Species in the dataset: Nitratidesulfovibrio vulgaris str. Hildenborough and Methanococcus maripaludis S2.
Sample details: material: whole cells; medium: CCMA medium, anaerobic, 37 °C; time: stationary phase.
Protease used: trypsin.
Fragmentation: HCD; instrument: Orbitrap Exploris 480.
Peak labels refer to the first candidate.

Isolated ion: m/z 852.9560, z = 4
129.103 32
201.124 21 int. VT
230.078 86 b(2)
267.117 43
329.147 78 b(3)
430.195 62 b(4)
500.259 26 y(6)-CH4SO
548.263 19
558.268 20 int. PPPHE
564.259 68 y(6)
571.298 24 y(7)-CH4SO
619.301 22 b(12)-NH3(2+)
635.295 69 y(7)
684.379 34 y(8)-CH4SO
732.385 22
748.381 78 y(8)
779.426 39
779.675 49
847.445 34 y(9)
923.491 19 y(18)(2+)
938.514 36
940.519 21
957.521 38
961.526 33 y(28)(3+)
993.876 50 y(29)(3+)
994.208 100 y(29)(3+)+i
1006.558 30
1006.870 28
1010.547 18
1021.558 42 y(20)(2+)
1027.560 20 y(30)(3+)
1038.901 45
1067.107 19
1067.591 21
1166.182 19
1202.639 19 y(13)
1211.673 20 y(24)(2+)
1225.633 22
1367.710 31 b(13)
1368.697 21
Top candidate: NDVTPPPHEPGLLPVWLSEKGANLVIAGGM[Oxidation]GAR
Est. probability: 0.90
Elemental formula: C152H242N42O45S
Theoretical neutral mass: 3407.7660 Da
Precursor mass error: +8.5 ppm
Intensity explained: 65%
Backbone bonds with an ion: 12 of 32
Protein match: Iron-sulfur cluster carrier protein (DVU_2109, Q72A88)
Measured neutral mass: 3407.795 Da
Order not fixed by the main ion series: N1-D2, P6-E9, P10-L13, P14-V15, W16-K20, G21-L24, G28-R33